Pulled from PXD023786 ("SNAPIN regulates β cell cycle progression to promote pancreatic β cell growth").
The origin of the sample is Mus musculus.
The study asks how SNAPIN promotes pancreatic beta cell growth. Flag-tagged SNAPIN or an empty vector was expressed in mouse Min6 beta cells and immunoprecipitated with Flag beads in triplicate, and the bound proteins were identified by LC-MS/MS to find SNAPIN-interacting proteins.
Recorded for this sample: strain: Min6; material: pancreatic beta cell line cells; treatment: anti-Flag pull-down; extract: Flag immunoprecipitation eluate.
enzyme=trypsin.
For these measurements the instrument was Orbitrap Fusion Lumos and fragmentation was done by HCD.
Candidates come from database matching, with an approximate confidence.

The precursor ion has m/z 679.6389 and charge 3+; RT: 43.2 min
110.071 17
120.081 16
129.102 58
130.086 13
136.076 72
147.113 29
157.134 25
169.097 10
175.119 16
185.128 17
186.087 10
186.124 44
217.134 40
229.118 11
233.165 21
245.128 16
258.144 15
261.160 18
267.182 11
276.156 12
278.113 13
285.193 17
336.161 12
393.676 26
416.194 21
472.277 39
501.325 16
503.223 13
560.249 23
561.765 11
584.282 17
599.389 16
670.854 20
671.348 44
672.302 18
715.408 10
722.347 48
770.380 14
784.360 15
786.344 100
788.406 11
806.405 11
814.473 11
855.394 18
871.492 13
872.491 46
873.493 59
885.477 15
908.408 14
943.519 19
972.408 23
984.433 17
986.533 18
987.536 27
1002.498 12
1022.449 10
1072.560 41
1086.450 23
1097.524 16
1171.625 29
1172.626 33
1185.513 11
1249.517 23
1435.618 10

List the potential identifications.
PFGNSVSVYNGEPEHM(+15.99)EK, 95%

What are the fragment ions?
y6 786.344; imm. Y 136.076; y1-18 129.102; y6-64 722.347; a2 217.134; y1 147.113; y6^2 393.676; y4 560.249; y10 1249.517; y8 972.408; y9 1086.450; b4 416.194; b7-17 672.302; imm. H 110.071; b6-18 584.282; b2 245.128; imm. F 120.081; y2-18 258.144; b8-18 770.380; y8-64 908.408; b5 503.223; y1-17 130.086; y2 276.156; y10-64 1185.513; y9-64 1022.449; y12 1435.618

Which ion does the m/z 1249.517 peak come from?
m/z 1249.517 represents y10, namely the last 10 residues (YNGEPEHMEK), charge 1+.

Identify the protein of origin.
Delta(14)-sterol reductase LBR (Lbr, Q3U9G9), residues 134 to 151.